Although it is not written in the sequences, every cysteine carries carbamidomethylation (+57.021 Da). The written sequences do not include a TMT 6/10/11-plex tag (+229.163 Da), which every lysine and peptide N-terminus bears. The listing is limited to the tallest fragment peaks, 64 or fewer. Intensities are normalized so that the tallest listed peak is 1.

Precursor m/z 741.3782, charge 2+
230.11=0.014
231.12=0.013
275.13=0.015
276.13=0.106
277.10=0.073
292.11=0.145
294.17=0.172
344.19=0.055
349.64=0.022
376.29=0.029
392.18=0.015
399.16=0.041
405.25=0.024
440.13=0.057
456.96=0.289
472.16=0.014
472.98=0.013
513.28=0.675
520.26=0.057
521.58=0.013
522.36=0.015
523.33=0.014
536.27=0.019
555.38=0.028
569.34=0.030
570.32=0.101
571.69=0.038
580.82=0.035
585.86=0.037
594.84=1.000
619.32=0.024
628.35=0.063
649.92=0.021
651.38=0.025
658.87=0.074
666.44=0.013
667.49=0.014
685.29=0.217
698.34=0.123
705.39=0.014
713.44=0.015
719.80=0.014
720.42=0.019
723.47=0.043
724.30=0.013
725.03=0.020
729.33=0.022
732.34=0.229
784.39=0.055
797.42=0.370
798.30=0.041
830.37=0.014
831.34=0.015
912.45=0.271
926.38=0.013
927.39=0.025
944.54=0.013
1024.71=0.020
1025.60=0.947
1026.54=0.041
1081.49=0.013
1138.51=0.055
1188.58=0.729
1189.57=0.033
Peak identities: y2-H2O 276.13; y2 294.17; b1 344.19; y3-NH3 440.13; y4 or b3 570.32; y5 685.29; b4 698.34; parent-H2O 2+ 732.34; y6 784.39; b5 797.42; b5 isotope 798.30; y7 or b6 912.45; b7 1025.60; b7 isotope 1026.54; y9 1138.51; b8 1188.58; b8 isotope 1189.57
Best match: NPEQVDLYQF (95%)
Mods: only the fixed ones | Monoisotopic mass: 1480.7401 Da | Share of listed intensity explained: 53% | Bonds covered: 5 of 9 | Organism: Homo sapiens | Measured neutral mass: 1480.742 Da | Peptide ends: one end was not made by the enzyme

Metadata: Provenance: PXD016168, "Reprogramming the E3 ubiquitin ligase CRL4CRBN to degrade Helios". Species of origin: Homo sapiens. The enzyme used for digestion was trypsin. Peptides were fragmented with CID and the spectra were recorded on Orbitrap Fusion Lumos. Expect fragment mass errors of up to 0.5 m/z.